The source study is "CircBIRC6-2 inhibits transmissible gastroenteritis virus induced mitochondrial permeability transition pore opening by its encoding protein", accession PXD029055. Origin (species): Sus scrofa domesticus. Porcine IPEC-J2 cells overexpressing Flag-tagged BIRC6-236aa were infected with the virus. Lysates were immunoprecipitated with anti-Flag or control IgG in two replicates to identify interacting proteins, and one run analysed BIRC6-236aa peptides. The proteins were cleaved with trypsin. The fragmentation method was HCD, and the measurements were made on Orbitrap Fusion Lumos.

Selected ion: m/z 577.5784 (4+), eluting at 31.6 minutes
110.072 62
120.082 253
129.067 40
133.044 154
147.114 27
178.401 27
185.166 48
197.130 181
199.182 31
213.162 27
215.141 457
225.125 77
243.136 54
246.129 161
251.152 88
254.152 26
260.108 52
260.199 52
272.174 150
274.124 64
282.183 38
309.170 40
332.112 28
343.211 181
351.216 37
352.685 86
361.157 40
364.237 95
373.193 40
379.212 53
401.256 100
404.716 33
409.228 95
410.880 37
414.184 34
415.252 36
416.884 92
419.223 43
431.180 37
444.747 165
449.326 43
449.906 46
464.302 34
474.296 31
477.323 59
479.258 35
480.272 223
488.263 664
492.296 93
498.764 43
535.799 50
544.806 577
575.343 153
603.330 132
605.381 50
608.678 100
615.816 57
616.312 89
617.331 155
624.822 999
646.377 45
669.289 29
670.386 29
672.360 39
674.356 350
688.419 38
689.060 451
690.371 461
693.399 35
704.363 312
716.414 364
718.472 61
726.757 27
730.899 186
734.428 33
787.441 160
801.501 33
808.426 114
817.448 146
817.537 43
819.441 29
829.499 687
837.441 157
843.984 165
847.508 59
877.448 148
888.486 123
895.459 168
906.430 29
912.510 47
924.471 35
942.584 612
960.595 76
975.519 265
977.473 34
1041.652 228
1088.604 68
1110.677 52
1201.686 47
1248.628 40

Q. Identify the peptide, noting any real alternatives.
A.
1) EIGALHLILVC[+57.0215]LSALSHHAPR (confidence 99%)

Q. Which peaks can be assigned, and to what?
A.
| m/z | ion |
|---|---|
| 624.822 | y11^2+ |
| 829.499 | b8-18 |
| 488.263 | y9^2+ |
| 942.584 | b9-18 |
| 544.806 | y10^2+ |
| 215.141 | a2 |
| 689.060 | y19^3+ |
| 716.414 | b7-18 |
| 674.356 | y12^2+ |
| 704.363 | y6 |
| 975.519 | y9 |
| 1041.652 | b10-18 |
| 480.272 | y4 |
| 730.899 | y13^2+ |
| 343.211 | y3 |
| 843.984 | y15^2+ |
| 444.747 | y8^2+ |
| 246.129 | internal C[+57.0215]L-28 |
| 787.441 | y14^2+ |
| 617.331 | y5 |
| 133.044 | Imm-C(cam) |
| 272.174 | y2 |
| 817.448 | y7 |
| 603.330 | b6-18 |
| 888.486 | y8 |
| 608.678 | y16^3+ |
| 364.237 | internal LHL |
| 409.228 | y7^2+ |
| 416.884 | y11^3+ |
| 616.312 | y11-17^2+ |
| 251.152 | internal LH |
| 352.685 | y6^2+ |
| 225.125 | b2-18 |
| 960.595 | b9 |
| 1088.604 | y10 |
| 274.124 | internal C[+57.0215]L |
| 110.072 | Imm-H |
| 847.508 | b8 |
| 477.323 | internal LHLI |
| 615.816 | y11-18^2+ |
| 243.136 | b2 |
| 379.212 | internal GALH |
| 260.108 | internal VC[+57.0215] |
| 535.799 | y10-18^2+ |
| 185.166 | internal LV-28 |
| 1201.686 | b11-18 |
| 912.510 | y16^2+ |
| 449.906 | y12^3+ |
| 646.377 | y17^3+ |
| 373.193 | internal LVC[+57.0215] |
| 1248.628 | y11 |
| 129.067 | internal GA |
| 361.157 | internal C[+57.0215]LS |
| 309.170 | y5^2+ |
| 415.252 | b8-18^2+ |
| 479.258 | y9-18^2+ |
| 734.428 | b7 |
| 213.162 | internal LV |
| 726.757 | y20^3+ |